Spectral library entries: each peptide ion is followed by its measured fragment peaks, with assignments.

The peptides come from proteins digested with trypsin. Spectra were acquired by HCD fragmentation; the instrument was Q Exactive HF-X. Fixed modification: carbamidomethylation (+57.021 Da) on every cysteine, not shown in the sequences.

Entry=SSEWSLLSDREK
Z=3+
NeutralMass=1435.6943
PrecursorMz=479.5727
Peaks
101.071 (81)
102.055 (151) imm E
104.053 (50)
110.072 (70)
120.081 (1000)
129.066 (67)
129.102 (148) y1-H2O
130.065 (144)
130.086 (66) y1-NH3
131.082 (51)
136.076 (205)
143.117 (83)
147.076 (142) a2
147.113 (112) y1
157.061 (88) b2-H2O
157.133 (92)
159.091 (340) imm W
171.113 (59)
173.128 (115)
175.071 (102) b2
175.119 (205)
185.165 (219)
186.124 (51)
187.144 (850)
189.087 (58)
199.180 (100)
200.139 (60)
201.123 (85)
204.134 (85)
213.160 (136)
215.139 (434)
216.079 (117)
217.100 (98)
217.136 (146)
227.176 (52)
235.107 (149)
256.093 (61)
263.102 (66)
273.119 (92)
312.177 (159)
316.187 (93)
321.700 (232)
334.728 (54)
363.219 (65)
372.225 (120)
420.211 (59)
441.219 (104)
474.264 (76) y8++
518.293 (105)
533.292 (54)
545.339 (113)
567.298 (83) y9++
604.283 (306)
631.378 (107)
634.316 (181) y5
642.393 (491)
699.412 (50)
713.381 (63)
743.441 (422)
747.398 (159) y6
790.362 (311)
860.478 (51) y7
903.445 (57)
947.513 (86) y8
ID confidence: 99%

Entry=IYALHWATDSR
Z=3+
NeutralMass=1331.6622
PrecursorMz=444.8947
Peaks
101.071 (42)
110.071 (266) imm H
120.081 (253)
129.102 (98)
130.086 (92)
136.075 (302) imm Y
145.097 (31)
147.112 (123)
149.044 (60)
158.093 (32) y1-NH3
159.091 (40) imm W
167.055 (84)
175.119 (84) y1
187.144 (35)
196.144 (29)
199.180 (874)
201.123 (30)
202.108 (32)
207.112 (39)
215.369 (249)
225.042 (28)
227.175 (346)
231.112 (60)
235.107 (84)
242.150 (115)
249.159 (120) a2
251.150 (56)
257.125 (56)
260.196 (28)
262.150 (358) y2
276.133 (30)
294.180 (73)
304.982 (33)
322.186 (91) ALH internal
324.144 (48)
332.193 (35)
341.017 (109)
344.192 (30)
359.027 (580)
370.206 (110)
404.227 (78)
405.212 (73)
422.238 (165)
429.089 (56)
436.702 (140) y7++
457.254 (33)
478.224 (37) y4
483.293 (29)
485.253 (40) YALH internal
517.280 (49)
528.764 (51) y9++
532.283 (72)
533.274 (97)
549.260 (152) y5
550.296 (157)
610.293 (49) y10++
611.254 (34)
628.343 (31)
645.359 (28)
646.354 (64)
663.381 (1000)
735.338 (243) y6
776.466 (435)
872.401 (44) y7
ID confidence: 99%